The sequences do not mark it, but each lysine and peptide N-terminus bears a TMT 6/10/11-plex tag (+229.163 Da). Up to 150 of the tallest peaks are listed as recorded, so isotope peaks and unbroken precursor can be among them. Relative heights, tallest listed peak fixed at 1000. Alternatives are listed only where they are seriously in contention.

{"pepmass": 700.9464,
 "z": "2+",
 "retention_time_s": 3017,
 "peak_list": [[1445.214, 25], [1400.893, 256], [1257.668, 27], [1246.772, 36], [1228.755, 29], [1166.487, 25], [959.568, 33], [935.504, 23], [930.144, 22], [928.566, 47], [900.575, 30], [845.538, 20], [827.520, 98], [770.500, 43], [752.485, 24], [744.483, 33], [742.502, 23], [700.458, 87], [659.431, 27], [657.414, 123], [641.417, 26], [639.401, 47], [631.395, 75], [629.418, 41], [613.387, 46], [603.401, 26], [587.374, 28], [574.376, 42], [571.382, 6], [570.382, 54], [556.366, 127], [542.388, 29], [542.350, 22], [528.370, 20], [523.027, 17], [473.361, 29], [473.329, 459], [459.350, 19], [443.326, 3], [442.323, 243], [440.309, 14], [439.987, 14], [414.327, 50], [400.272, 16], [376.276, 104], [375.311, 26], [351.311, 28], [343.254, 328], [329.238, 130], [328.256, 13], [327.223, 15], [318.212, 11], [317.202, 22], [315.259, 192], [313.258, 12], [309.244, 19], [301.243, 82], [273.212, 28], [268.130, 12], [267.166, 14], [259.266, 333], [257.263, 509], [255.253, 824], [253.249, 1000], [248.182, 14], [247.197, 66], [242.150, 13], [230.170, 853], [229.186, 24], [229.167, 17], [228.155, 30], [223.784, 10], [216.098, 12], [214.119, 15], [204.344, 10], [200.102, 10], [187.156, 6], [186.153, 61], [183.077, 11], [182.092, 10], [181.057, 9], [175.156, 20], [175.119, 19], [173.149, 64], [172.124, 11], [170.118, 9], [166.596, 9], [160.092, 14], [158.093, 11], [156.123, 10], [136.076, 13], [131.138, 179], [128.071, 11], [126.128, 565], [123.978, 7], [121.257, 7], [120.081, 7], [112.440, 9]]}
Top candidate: LVNTLGTPK
Est. probability: 0.99
Molecular formula: C58[13C]8H115N13[15N]2O17 | Precursor mass error: -1.6 ppm | Cleavages seen: 8 of 8 | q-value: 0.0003 | Order taken from the database: none
What each peak is: 230.170 intact tag; 126.128 tag reporter; 473.329 y2; 343.254 b1; 1400.893 prec; 442.323 b2; 315.259 a1; 131.138 tag reporter; 556.366 b3; 657.414 b4; 376.276 y1; 827.520 b6; 631.395 y4; 414.327 a2; 928.566 b7; 639.401 b4-H2O; 613.387 y4-H2O; 770.500 b5; 574.376 y3; 629.418 a4; 959.568 y7; 744.483 y5; 900.575 a7; 752.485 b5-H2O; 742.502 a5; 845.538 y6; 528.370 a3; 443.326 b2 13C

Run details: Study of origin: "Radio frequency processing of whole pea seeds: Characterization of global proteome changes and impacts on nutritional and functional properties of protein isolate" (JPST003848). Material from Lathyrus oleraceus subsp. oleraceus was analysed. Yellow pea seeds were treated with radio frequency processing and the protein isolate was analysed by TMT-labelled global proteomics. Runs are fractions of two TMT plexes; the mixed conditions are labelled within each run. Proteolysis was carried out with trypsin. The instrument was Q Exactive.